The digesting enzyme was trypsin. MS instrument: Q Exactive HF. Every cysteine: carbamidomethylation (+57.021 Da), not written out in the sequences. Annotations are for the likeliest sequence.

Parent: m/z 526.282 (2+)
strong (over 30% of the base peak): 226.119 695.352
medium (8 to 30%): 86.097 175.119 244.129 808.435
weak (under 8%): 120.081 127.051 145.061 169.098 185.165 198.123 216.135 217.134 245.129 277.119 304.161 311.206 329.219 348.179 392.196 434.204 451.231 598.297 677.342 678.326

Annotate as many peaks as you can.
86.10 = Imm-L/I, 120.08 = Imm-F, 127.05 = b_2-H2O, 145.06 = b_2, 175.12 = y_1, 216.14 = a_3, 217.13 = int PF-CO, 226.12 = b_3-H2O, 244.13 = b_3, 245.13 = int PF, 277.12 = int FE, 304.16 = y_2, 348.18 = y_5^2, 392.20 = int PFF, 434.20 = y_3-NH3, 451.23 = y_3, 598.30 = y_4, 677.34 = y_5-H2O, 678.33 = y_5-NH3, 695.35 = y_5, 808.44 = y_6

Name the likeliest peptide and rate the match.
GSVIPFFER (0.99)